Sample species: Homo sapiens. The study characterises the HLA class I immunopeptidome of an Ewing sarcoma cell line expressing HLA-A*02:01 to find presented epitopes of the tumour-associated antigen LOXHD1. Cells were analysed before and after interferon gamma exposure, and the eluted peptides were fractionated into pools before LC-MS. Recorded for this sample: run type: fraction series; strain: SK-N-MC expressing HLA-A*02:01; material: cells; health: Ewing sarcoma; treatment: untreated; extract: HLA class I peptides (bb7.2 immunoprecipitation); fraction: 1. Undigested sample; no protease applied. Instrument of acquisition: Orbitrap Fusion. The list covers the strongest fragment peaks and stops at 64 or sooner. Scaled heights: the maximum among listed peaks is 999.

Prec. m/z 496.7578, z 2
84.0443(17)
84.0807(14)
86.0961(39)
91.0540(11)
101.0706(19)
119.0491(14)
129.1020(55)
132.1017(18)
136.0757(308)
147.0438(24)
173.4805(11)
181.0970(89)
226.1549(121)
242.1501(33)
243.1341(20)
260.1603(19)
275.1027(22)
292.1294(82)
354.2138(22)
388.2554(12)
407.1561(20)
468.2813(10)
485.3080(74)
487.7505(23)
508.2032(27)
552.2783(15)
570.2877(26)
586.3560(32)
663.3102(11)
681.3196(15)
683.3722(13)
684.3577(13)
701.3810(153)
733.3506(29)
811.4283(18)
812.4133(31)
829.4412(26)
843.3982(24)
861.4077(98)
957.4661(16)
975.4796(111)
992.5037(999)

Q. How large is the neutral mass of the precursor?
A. A neutral mass of 991.501 Da follows from (m/z − 1.00728) × 2.

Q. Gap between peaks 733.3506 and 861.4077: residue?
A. With a residue mass of 128.0586, glutamine (Q) matches the gap of 128.0571.

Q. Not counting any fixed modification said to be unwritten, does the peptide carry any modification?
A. Modifications to report: none.

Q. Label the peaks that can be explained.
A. 84.0443 -> imm Q-NH3; 84.0807 -> imm K-NH3; 86.0961 -> imm L/I; 101.0706 -> imm Q; 132.1017 -> y1; 136.0757 -> imm Y; 226.1549 -> int PK; 242.1501 -> y2-H2O; 243.1341 -> y2-NH3; 260.1603 -> y2; 275.1027 -> b2-NH3; 292.1294 -> b2; 354.2138 -> int PKQ; 388.2554 -> y3; 407.1561 -> b3; 468.2813 -> y4-NH3; 485.3080 -> y4; 487.7505 -> precursor-H2O^2+; 508.2032 -> b4; 586.3560 -> y5; 683.3722 -> y6-H2O; 684.3577 -> y6-NH3; 701.3810 -> y6; 733.3506 -> b6; 811.4283 -> y7-H2O; 812.4133 -> y7-NH3; 829.4412 -> y7; 843.3982 -> b7-H2O; 861.4077 -> b7; 992.5037 -> precursor

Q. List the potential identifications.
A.
1. YQDTPKQI (prob. 99%)